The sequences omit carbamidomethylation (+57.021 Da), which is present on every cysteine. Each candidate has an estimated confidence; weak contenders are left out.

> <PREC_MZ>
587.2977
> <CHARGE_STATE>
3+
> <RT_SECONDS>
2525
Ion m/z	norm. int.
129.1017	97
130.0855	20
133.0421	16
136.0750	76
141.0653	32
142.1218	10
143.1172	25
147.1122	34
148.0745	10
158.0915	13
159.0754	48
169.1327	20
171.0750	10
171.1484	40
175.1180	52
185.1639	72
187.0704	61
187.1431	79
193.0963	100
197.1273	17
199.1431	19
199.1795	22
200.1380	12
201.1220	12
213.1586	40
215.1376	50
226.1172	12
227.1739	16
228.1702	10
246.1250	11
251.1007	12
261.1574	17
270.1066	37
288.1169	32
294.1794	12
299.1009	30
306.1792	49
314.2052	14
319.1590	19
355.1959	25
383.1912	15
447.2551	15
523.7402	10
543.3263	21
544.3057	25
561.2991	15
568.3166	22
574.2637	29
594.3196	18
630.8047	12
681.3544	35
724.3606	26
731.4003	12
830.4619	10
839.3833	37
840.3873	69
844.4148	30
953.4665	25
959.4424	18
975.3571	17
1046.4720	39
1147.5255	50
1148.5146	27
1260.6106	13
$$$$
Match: GETIVLTSDYSFKGDK (almost certain, 99%)
Modified residues: none
Calculated mass: 1758.8676 Da
Intensity explained: 39%
Bond coverage: 12 of 15
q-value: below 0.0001
Residues the ladder does not order: G1-E2, I4-V5, G14-D15
Marked peaks: 129.1017 y1-H2O | 130.0855 y1-NH3 | 136.0750 imm. Y | 147.1122 y1 | 159.0754 a2 | 187.0704 b2 | 270.1066 b3-H2O | 288.1169 b3 | 314.2052 internal-TIV | 319.1590 y3 | 383.1912 b4-H2O | 447.2551 y4 | 523.7402 y9^2 | 574.2637 y10^2 | 594.3196 y5 | 630.8047 y11^2 | 681.3544 y6 | 844.4148 y7 | 959.4424 y8 | 1046.4720 y9 | 1147.5255 y10 | 1260.6106 y11

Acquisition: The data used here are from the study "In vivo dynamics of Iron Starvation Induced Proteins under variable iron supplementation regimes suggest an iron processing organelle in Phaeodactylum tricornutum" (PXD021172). The sample was sourced from Phaeodactylum tricornutum. Sample conditions: material: cells. The enzyme used for digestion was trypsin. The mass spectrometer used for acquisition was Q Exactive Plus.